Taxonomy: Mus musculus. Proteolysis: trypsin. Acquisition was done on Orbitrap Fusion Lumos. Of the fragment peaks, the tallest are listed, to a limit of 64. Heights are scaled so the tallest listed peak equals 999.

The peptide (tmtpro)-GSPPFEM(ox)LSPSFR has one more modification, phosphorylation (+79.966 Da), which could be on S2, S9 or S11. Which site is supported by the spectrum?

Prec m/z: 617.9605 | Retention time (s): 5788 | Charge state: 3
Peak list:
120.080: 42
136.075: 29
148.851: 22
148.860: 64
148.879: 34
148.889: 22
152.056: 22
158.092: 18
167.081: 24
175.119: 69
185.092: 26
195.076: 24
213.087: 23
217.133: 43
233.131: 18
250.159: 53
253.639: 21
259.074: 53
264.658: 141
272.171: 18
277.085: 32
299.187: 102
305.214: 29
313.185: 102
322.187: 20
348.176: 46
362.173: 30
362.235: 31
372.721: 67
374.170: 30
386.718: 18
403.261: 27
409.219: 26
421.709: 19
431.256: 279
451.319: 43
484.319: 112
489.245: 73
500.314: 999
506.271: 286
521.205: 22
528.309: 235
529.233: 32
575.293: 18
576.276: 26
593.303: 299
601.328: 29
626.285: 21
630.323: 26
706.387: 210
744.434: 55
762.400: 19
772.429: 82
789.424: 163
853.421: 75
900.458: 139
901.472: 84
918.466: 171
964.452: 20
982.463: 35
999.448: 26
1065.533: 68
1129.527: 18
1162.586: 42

It is S2, and not S9, that fits y5 at 593.303, y6 at 706.387 and y7 at 853.421. Looking at y4 at 506.271, y5 at 593.303 and y6 at 706.387, the match is with S2, not with S11. The modification resides on S2; written in full, (tmtpro)-GS(ph)PPFEM(ox)LSPSFR.

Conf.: 99%
Assignments: {"593.30": "y5", "506.27": "y4", "431.26": "b2-H3PO4", "528.31": "b3-H3PO4", "706.39": "y6", "918.47": "y8-CH4SO", "789.42": "y7-CH4SO", "901.47": "b6-H3PO4", "772.43": "b5-H3PO4", "853.42": "y7", "489.25": "y4-NH3", "175.12": "y1", "1065.53": "y9-CH4SO", "259.07": "int EM(ox)-H2O", "120.08": "Imm-F", "1162.59": "y10-CH4SO", "982.46": "y8", "529.23": "b2", "277.09": "int EM(ox)", "362.24": "b1", "374.17": "int PFE", "305.21": "whole tag", "576.28": "y5-NH3", "999.45": "b6", "409.22": "y3", "185.09": "int SP", "167.08": "int SP-H2O", "521.21": "int PFEM(ox)", "626.29": "b3", "253.64": "y4++", "964.45": "y8-H2O", "322.19": "y2", "158.09": "y1-NH3", "575.29": "y5-H2O", "1129.53": "y9"}